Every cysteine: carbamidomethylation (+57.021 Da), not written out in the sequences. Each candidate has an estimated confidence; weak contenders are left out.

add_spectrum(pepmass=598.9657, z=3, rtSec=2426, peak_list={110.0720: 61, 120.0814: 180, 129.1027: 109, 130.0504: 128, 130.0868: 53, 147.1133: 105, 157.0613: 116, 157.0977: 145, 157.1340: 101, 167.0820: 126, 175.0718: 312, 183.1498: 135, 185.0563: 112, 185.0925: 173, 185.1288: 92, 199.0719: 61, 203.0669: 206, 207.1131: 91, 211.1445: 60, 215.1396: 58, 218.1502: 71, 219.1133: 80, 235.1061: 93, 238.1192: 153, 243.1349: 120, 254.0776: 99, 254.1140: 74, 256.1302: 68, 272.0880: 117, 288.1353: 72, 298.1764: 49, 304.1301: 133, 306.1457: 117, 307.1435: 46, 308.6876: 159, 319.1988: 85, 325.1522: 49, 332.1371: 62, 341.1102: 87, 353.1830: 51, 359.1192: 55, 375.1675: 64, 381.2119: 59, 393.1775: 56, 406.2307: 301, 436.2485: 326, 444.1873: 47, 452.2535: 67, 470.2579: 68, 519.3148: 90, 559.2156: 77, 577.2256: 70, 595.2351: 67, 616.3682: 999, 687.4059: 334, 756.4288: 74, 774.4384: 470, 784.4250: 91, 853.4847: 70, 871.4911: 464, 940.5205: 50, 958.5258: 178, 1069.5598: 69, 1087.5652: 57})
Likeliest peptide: DSSSFALESPSAPISTAK
P(correct): 99%
Modifications: none
Elemental formula: C77H123N19O30
Error: +3.9 ppm
Bond coverage: 13 of 17
Protein match: Pro-interleukin-16 (IL16, Q14005)
Position in protein: 330-347
Order taken from the database: D1-S2, S3-A6
Peak assignments:
  120.0814 Imm-F
  129.1027 y1-H2O
  130.0868 y1-NH3
  147.1133 y1
  157.0977 int SP-CO
  157.1340 int AL-CO
  167.0820 int SP-H2O
  175.0718 a2
  183.1498 int PI-CO
  185.0563 b2-H2O
  185.0925 int SP
  185.1288 int AL
  203.0669 b2
  207.1131 int SF-CO
  211.1445 int PI
  215.1396 int LE-CO
  218.1502 y2
  219.1133 int FA
  235.1061 int SF
  238.1192 int PSA-H2O
  243.1349 int LE
  256.1302 int PSA
  272.0880 b3-H2O
  288.1353 int SFA-H2O
  298.1764 int PIS
  306.1457 int SFA
  308.6876 y6(2+)
  319.1988 y3
  353.1830 int PSAP
  359.1192 b4-H2O
  393.1775 int SSFA
  406.2307 y4
  436.2485 y9(2+)
  519.3148 y5
  577.2256 b6-H2O
  595.2351 b6
  616.3682 y6
  687.4059 y7
  756.4288 y8-H2O
  774.4384 y8
  853.4847 y9-H2O
  871.4911 y9
  940.5205 y10-H2O
  958.5258 y10
  1069.5598 y11-H2O
  1087.5652 y11

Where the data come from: The sample was sourced from Homo sapiens. Protein digestion was performed with trypsin. Fragmentation type: HCD.